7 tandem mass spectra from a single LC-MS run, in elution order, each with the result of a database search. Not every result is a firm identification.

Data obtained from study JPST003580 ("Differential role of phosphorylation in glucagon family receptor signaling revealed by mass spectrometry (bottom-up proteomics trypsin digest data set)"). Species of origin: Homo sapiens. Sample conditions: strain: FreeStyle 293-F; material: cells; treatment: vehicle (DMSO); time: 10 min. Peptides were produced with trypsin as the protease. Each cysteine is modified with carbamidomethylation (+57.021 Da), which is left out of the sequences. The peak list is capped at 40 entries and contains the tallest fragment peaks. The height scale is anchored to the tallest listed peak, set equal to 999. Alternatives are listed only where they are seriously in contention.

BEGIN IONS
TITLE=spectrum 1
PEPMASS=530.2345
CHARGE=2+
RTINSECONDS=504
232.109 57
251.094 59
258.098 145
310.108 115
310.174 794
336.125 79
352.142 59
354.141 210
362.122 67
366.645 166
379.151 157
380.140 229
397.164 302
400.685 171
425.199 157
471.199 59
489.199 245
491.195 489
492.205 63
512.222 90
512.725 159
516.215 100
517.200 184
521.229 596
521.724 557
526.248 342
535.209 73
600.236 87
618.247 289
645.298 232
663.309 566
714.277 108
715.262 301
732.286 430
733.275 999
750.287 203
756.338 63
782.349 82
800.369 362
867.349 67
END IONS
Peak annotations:
* 310.174 = y2
* 425.199 = y3
* 526.248 = y4
* 663.309 = y5
* 800.369 = y6
* 400.685 = y6^2
* 397.164 = b3
* 750.287 = b6
* 645.298 = y5-H2O
* 782.349 = y6-H2O
* 379.151 = b3-H2O
* 380.140 = b3-NH3
* 516.215 = b4-H2O
* 517.200 = b4-NH3
* 618.247 = b5-NH3
* 732.286 = b6-H2O
* 733.275 = b6-NH3
* 366.645 = b6-H2O^2
* 232.109 = a2
* 521.229 = p-H2O^2
* 521.724 = p-NH3^2
* 354.141 = internal HTD
* 491.195 = internal HHTD
Candidates:
1. QMHHTDYK	0.99

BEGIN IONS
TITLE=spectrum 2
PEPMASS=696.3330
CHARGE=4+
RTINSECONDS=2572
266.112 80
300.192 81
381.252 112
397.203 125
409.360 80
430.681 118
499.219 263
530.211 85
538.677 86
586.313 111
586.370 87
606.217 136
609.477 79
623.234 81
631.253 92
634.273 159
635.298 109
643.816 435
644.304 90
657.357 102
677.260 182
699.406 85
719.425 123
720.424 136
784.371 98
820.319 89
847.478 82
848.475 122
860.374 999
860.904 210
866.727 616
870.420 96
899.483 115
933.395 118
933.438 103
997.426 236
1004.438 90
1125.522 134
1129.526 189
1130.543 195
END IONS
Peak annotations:
* 634.273 = y6
* 860.374 = y8
* 997.426 = y9
* 499.219 = y9^2
* 1125.522 = y10
* 866.727 = y22^3
* 1004.438 = b9
Candidates:
1. AISSNMREDITYLYKHPEGSDAER	0.90

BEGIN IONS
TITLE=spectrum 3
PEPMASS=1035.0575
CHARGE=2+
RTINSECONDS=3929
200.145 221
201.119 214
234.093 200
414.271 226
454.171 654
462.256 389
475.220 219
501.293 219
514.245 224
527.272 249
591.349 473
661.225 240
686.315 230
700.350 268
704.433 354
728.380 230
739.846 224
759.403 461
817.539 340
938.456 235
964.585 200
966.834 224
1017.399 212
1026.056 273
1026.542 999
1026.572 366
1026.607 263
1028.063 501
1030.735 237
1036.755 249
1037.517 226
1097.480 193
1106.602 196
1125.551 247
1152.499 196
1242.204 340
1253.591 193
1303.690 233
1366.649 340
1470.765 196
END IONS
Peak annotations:
* 414.271 = y4
* 704.433 = b6
* 817.539 = b7
* 1106.602 = b9
* 728.380 = b12^2
* 1026.056 = p-H2O^2
* 1026.542 = p-NH3^2
Candidates:
1. QVIHLILECYADLSLPGK	0.90

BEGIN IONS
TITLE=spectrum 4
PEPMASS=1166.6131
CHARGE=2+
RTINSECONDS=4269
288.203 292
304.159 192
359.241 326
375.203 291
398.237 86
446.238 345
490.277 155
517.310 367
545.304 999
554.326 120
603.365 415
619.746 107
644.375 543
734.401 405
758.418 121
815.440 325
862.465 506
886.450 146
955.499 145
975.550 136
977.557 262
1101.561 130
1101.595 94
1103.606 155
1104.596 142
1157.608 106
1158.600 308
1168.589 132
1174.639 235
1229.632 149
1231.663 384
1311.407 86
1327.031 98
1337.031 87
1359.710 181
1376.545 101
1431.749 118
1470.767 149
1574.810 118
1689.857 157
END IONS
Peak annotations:
* 288.203 = y2
* 359.241 = y3
* 490.277 = y4
* 603.365 = y5
* 734.401 = y6
* 862.465 = y8
* 975.550 = y9
* 1103.606 = y10
* 1174.639 = y11
* 1231.663 = y12
* 1359.710 = y13
* 1574.810 = y16
* 375.203 = b4
* 446.238 = b5
* 545.304 = b6
* 644.375 = b7
* 758.418 = b8
* 815.440 = b9
* 1101.561 = b12
* 1158.600 = b13
* 1229.632 = b14
* 1470.767 = b16
* 955.499 = b11-H2O
* 517.310 = a6
* 1157.608 = p-H2O^2
Candidates:
1. GFVAAVVNGSAQGAQIGAMLMAIR	0.99

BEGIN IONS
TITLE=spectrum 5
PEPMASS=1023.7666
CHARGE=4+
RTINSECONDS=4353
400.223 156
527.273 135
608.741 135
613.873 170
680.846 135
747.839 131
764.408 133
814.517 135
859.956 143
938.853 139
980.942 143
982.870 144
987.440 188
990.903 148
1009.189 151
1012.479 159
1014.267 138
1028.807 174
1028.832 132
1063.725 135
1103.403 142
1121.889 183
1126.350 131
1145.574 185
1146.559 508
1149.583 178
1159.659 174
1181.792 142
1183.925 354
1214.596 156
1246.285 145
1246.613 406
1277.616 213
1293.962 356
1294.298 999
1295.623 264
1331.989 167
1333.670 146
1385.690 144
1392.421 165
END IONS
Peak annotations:
* 814.517 = y8
* 1277.616 = y22^2
* 1121.889 = y30^3
* 1145.574 = y31^3
* 1293.962 = y36^3
* 527.273 = b6-H2O
* 1294.298 = y36^3 iso1
Candidates:
1. VIGSSTLALCHLASGAADAYYQFGLHCWDLAAATVIIR	0.60
2. none of these	0.40

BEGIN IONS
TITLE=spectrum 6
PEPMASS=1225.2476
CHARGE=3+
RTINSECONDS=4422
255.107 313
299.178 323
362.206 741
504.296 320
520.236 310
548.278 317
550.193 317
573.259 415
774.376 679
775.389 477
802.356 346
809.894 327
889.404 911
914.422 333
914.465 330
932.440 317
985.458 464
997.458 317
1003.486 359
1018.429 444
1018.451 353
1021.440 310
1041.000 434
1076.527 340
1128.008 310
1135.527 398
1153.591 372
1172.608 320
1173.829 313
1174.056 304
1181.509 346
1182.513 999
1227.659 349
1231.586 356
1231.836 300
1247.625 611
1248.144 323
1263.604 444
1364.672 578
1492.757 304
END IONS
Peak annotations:
* 362.206 = y3
* 548.278 = y4
* 774.376 = y6
* 889.404 = y7
* 1018.451 = y8
* 1181.509 = y9
* 1263.604 = b11
* 1364.672 = b12
* 1492.757 = b14
* 520.236 = internal NLYE
Candidates:
1. ELGLLDCVSYITGASGSTWALANLYEDPEWSQK	0.90

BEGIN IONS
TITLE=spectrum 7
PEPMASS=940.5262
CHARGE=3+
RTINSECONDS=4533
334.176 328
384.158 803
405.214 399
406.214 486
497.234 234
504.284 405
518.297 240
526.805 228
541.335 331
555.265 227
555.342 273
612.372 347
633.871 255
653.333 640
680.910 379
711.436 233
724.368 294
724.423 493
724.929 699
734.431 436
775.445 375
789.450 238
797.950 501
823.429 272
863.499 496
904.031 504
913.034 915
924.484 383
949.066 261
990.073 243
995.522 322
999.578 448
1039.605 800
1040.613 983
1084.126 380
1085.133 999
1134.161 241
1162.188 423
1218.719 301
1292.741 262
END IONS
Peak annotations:
* 384.158 = y3
* 497.234 = y4
* 653.333 = y6
* 724.368 = y7
* 823.429 = y8
* 924.484 = y9
* 995.522 = y10
* 863.499 = b15^2
* 913.034 = b16^2
* 1084.126 = b20^2
* 1162.188 = b22^2
* 1218.719 = b23^2
* 680.910 = b12-H2O^2
* 724.423 = b13-H2O^2
* 724.929 = b13-NH3^2
* 797.950 = b14-H2O^2
* 904.031 = b16-H2O^2
* 990.073 = b18-H2O^2
* 1039.605 = b19-H2O^2
* 334.176 = internal GLY
* 405.214 = internal GLYA
* 555.342 = internal LRWV
Candidates:
1. SQAPLLRWVLTLSFLVATVAVGLYAM	0.90